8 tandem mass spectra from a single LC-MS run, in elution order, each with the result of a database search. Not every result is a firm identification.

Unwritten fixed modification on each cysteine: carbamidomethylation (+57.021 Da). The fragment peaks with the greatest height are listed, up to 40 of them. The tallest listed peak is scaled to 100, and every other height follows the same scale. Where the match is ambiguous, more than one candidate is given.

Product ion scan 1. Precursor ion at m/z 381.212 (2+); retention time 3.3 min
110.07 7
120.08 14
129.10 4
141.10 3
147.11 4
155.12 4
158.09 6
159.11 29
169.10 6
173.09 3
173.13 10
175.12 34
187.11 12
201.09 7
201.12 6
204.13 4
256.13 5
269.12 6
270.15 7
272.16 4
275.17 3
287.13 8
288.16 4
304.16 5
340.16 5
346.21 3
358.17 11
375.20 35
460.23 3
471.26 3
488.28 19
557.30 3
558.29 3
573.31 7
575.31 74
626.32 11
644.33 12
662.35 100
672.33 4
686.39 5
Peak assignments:
- 158.09: y1-NH3
- 159.11: a2
- 169.10: b2-H2O
- 173.09: internal AE-CO
- 173.13: internal SL-CO
- 175.12: y1
- 187.11: b2
- 201.09: internal AE
- 201.12: internal SL
- 256.13: b3-H2O
- 270.15: internal SSL-H2O
- 272.16: internal SLA
- 287.13: y2-NH3
- 288.16: internal SSL
- 304.16: y2
- 358.17: y3-NH3
- 375.20: y3
- 471.26: y4-NH3
- 488.28: y4
- 557.30: y5-H2O
- 558.29: y5-NH3
- 575.31: y5
- 644.33: y6-H2O
- 662.35: y6
Match: VSSLAER
Confidence: 98%
Also possible: -
Elemental formula: C31H56N10O12; Bond coverage: 6 of 6; Measured neutral mass: 760.409 Da

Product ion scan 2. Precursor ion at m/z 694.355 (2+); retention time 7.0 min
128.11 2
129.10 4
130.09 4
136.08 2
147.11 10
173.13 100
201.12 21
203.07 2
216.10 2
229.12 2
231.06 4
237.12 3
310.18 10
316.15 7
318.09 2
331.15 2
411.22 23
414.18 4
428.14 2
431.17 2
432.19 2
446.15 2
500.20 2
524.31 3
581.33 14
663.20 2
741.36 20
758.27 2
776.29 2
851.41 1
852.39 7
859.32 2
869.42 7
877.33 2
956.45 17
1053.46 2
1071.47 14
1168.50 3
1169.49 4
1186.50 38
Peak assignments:
- 129.10: y1-H2O
- 130.09: y1-NH3
- 136.08: imm. Y
- 147.11: y1
- 851.41: y7-H2O
- 852.39: y7-NH3
- 869.42: y7
Match: KNYLALQSYCK
Confidence: 60%
Also possible: -
Measured neutral mass: 1386.695 Da

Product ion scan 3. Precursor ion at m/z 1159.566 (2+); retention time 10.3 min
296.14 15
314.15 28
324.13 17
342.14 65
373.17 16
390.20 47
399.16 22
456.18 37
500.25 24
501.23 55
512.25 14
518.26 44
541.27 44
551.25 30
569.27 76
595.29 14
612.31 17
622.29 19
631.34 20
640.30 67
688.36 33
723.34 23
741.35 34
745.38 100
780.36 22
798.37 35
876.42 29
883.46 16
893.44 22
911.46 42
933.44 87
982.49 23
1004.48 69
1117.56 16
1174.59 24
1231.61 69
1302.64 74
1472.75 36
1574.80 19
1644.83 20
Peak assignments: no assignments
Match: not identified
Measured neutral mass: 2317.117 Da

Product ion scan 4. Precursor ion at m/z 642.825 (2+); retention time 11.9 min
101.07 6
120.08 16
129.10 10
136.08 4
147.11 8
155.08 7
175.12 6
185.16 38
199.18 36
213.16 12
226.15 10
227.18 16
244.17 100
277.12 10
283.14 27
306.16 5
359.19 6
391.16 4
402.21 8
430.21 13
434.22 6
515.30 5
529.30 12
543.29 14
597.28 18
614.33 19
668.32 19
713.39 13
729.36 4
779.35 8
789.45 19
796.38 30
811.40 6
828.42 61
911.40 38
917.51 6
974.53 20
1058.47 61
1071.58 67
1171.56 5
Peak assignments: no assignments
Match: unknown
Measured neutral mass: 1283.635 Da

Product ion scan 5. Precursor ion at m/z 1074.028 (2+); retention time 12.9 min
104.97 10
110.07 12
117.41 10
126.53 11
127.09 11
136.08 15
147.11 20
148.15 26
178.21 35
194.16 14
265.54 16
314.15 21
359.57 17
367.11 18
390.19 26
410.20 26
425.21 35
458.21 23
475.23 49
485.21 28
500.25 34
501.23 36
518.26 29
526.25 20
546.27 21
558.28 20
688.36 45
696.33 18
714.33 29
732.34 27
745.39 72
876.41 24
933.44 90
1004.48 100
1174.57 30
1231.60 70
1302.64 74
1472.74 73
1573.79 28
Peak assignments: no assignments
Match: not identified
Measured neutral mass: 2146.041 Da

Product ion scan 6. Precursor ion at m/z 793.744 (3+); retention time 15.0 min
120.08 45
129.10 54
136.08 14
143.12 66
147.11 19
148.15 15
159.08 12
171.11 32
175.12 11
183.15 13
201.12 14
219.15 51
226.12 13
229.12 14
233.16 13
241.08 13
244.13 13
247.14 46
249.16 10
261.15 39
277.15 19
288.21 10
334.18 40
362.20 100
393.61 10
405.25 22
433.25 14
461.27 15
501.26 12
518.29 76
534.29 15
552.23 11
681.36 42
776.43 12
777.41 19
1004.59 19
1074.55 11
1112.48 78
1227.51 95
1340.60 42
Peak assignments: no assignments
Match: no reliable match
Measured neutral mass: 2378.210 Da

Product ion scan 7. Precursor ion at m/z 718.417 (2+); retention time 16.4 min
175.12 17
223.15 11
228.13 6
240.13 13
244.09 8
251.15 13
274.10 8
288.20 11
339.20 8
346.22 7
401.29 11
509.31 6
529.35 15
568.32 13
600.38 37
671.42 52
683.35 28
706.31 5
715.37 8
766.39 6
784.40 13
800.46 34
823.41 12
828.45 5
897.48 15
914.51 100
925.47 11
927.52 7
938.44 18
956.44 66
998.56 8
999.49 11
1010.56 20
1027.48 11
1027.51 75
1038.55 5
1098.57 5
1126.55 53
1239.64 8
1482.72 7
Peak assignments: no assignments
Match: none found
Measured neutral mass: 1434.819 Da

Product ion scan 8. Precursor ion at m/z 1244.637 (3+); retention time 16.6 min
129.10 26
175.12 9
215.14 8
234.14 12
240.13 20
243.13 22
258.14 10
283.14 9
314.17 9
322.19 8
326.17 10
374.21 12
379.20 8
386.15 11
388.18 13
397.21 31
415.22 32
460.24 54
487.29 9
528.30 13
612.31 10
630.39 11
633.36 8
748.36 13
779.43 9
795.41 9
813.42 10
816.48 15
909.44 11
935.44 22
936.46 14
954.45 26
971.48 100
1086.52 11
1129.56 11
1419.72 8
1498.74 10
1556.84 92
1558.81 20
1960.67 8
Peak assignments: no assignments
Match: no confident match
Measured neutral mass: 3730.889 Da

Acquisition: The sample: material: cells. Cleavage enzyme: trypsin. Instrument = Orbitrap Fusion Lumos.